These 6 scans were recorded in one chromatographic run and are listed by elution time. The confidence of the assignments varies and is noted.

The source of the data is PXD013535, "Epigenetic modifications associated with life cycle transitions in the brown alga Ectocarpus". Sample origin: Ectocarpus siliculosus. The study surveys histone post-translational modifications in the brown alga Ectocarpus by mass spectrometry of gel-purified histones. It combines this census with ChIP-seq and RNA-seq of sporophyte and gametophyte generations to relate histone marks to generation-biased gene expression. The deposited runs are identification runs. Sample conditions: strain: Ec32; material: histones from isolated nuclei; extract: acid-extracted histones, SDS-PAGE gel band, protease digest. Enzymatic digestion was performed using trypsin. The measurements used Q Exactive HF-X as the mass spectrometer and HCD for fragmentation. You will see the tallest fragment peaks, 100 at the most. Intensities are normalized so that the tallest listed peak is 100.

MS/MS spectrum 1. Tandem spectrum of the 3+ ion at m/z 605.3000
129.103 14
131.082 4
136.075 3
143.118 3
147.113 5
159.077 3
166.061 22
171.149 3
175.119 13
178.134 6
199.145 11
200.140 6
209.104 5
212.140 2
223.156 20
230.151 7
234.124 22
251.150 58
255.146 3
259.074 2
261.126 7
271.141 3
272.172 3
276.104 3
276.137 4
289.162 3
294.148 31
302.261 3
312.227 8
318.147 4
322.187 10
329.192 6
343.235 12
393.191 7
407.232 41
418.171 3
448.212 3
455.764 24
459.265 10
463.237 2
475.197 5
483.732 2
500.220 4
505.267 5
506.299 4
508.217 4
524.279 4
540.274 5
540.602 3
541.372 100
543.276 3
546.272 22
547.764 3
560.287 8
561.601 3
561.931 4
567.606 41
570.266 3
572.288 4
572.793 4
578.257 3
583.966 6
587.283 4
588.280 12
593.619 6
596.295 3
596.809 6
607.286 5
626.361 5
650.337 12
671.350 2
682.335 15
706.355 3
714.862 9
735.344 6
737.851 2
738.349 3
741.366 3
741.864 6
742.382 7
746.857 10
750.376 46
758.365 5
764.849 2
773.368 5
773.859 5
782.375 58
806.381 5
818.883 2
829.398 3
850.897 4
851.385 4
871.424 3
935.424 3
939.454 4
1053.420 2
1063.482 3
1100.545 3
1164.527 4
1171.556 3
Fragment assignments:
175.119: y1 +R
393.191: y3 +M(+15.99)A
508.217: y4 +D
607.286: y5 +V
735.344: y6 +Q
806.381: y7 +A
935.424: y8 +E
1063.482: y9 +Q
1164.527: y10 +T
682.335: y12²⁺ +GK(+14.02)
746.857: y13²⁺ +E
782.375: y14²⁺ +A
850.897: y15²⁺ +H
567.606: y15³⁺
251.150: b2 +LH
322.187: b3 +A
540.274: b10²⁺
329.192: y3-CH4SO
671.350: y6-CH4SO
742.382: y7-CH4SO
871.424: y8-CH4SO
650.337: y12-CH4SO²⁺
737.851: y13-H2O²⁺
738.349: y13-NH3²⁺
750.376: y14-CH4SO²⁺
773.368: y14-H2O²⁺
773.859: y14-NH3²⁺
223.156: a2
583.966: precursor-CH4SO³⁺
Peptide call: LHAEGK(+14.02)TQEAQVDM(+15.99)AR 85%; or something else 15%
Organism: Ectocarpus siliculosus | Residues whose order the peaks leave open: G5-K6, M14-A15

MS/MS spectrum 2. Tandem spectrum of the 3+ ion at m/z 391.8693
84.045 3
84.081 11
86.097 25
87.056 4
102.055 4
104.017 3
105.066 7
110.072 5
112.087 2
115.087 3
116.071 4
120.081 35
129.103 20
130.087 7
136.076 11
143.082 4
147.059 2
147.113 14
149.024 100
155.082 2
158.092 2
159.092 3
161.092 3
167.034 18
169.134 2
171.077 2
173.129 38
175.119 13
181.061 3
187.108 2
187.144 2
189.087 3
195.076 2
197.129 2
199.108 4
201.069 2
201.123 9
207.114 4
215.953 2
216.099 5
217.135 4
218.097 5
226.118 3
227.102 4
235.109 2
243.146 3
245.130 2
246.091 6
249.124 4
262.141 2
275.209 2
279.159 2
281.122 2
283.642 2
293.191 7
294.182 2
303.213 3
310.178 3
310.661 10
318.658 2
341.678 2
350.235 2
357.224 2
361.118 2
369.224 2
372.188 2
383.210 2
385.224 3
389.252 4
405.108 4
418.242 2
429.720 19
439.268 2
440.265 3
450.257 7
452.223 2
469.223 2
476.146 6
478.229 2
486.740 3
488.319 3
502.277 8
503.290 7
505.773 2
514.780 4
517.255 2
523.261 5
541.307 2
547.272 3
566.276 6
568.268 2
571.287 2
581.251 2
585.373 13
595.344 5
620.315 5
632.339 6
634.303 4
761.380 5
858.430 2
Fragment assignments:
175.119: y1 +R
303.213: y2 +K
503.290: y4 +EA
632.339: y5 +E
761.380: y6 +E
858.430: y7 +P
429.720: y7²⁺
486.740: y8²⁺ +N
201.123: b2 +SL
158.092: y1-NH3
357.224: y3-NH3
243.146: y4-H2O²⁺
372.188: y6-H2O²⁺
478.229: y8-NH3²⁺
173.129: a2
84.045: imm. E-H2O
84.081: imm. K-NH3
86.097: imm. L/I
87.056: imm. N
102.055: imm. E
112.087: imm. R-NH3
Peptide call: SLNPEEEAKR picked at isotope +1 99%
Organism: Ectocarpus siliculosus | Residues whose order the peaks leave open: S1-L2, E7-A8

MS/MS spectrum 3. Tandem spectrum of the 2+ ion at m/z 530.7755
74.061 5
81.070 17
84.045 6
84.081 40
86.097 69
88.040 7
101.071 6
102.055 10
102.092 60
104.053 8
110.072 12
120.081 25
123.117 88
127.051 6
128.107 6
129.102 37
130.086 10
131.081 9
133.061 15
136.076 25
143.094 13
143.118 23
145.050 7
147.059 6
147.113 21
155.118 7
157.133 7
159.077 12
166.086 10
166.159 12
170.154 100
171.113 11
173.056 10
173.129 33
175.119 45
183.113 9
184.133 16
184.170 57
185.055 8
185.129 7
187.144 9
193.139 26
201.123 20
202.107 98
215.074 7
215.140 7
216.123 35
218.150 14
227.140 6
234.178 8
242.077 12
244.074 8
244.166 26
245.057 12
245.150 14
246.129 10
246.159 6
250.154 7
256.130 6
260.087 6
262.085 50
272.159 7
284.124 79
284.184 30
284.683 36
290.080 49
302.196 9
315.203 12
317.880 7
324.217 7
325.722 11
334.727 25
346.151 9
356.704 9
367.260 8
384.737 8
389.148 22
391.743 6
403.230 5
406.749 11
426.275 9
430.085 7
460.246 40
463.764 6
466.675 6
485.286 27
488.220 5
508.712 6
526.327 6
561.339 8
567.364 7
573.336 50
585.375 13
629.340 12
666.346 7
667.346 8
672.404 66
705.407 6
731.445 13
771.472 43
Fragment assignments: no ion series assigned
Peptide call: none found

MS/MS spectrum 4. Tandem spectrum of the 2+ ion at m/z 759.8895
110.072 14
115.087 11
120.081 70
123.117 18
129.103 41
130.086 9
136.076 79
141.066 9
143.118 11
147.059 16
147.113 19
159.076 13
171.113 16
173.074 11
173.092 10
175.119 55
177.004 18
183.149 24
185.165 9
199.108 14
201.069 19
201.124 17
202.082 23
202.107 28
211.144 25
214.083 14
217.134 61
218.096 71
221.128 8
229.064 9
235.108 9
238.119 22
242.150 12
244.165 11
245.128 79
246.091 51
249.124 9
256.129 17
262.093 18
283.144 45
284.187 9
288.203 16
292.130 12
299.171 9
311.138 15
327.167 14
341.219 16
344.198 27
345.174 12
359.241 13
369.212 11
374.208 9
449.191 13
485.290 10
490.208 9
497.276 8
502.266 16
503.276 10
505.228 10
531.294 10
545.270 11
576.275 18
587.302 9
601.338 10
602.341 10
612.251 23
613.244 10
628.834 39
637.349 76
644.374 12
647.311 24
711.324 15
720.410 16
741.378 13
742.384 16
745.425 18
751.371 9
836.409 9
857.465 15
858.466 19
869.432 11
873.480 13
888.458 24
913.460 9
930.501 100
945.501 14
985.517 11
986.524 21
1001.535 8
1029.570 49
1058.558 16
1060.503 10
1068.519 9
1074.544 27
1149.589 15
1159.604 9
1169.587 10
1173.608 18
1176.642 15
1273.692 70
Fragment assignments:
175.119: y1 +R
288.203: y2 +L
531.294: y4 +NE
644.374: y5 +L
745.425: y6 +T
873.480: y7 +Q
930.501: y8 +G
1029.570: y9 +V
1176.642: y10 +F
1273.692: y11 +P
637.349: y11²⁺
246.091: b2 +AC(+71.04)
490.208: b4 +PF
1159.604: y10-NH3
628.834: y11-NH3²⁺
218.096: a2
344.198: internal-PFV
120.081: imm. F
Peptide call: AC(+71.04)PFVGQTLNELR 75%; or something else 25%

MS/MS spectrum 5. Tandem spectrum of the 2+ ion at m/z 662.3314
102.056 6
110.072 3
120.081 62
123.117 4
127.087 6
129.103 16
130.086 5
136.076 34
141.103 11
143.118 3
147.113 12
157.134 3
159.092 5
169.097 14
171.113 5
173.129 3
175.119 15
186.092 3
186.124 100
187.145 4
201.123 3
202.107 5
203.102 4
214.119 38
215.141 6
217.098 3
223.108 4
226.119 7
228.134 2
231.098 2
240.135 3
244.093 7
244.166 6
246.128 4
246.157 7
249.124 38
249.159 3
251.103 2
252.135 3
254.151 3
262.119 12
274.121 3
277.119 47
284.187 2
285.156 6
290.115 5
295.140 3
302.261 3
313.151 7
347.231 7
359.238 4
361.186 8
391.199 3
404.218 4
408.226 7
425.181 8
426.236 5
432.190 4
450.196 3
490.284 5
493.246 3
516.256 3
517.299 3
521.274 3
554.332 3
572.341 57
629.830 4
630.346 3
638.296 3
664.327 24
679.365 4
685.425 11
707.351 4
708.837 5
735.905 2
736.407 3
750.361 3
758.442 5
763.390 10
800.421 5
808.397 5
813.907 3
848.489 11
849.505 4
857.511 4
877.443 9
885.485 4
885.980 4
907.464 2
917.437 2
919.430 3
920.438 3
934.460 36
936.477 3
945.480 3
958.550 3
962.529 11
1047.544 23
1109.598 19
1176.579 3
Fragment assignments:
175.119: y1 +R
246.157: y2 +A
359.238: y3 +I
490.284: y4 +M
664.327: y5 +C(+71.04)
763.390: y6 +V
877.443: y7 +N
934.460: y8 +G
1047.544: y9 +I
1176.579: y10 +E
277.119: b2 +FE
917.437: y8-NH3
249.124: a2
285.156: internal-IGN
102.056: imm. E
120.081: imm. F
Peptide call: FEIGNVC(+71.04)MIAR 90%
Organism: Ectocarpus siliculosus | Residues whose order the peaks leave open: none

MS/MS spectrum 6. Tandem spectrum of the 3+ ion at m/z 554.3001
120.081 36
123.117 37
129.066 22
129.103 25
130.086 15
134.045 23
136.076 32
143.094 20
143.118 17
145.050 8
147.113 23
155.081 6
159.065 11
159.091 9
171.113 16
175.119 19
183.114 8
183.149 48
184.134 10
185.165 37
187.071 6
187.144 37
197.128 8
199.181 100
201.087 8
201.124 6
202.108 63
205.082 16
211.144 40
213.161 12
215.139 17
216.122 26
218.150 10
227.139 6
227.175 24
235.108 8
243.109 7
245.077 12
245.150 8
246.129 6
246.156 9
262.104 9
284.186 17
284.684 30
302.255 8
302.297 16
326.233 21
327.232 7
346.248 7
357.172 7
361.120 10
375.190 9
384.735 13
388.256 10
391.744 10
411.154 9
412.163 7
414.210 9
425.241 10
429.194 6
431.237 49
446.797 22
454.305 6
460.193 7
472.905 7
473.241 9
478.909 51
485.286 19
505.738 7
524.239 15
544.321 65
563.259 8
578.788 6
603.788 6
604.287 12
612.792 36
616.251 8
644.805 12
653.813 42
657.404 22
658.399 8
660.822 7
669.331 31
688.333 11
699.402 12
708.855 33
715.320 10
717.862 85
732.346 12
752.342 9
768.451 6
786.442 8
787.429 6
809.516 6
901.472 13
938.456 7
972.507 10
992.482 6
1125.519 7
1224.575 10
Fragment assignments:
147.113: y1 +K
218.150: y2 +A
388.256: y4 +GL
1125.519: y10
563.259: y10²⁺
1224.575: y11 +V
612.792: y11²⁺
669.331: y12²⁺ +L
717.862: y13²⁺ +P
478.909: y13³⁺
227.175: b2 +LL
129.103: y1-H2O
130.086: y1-NH3
201.124: y2-NH3
992.482: y9-H2O
603.788: y11-H2O²⁺
604.287: y11-NH3²⁺
660.822: y12-NH3²⁺
708.855: y13-H2O²⁺
199.181: a2
425.241: internal-PLVD
Peptide call: LLPLVDENDLIGLAK, carrying a calcium ion in place of two protons (+37.947 Da) at an undetermined site 90%
Organism: Ectocarpus siliculosus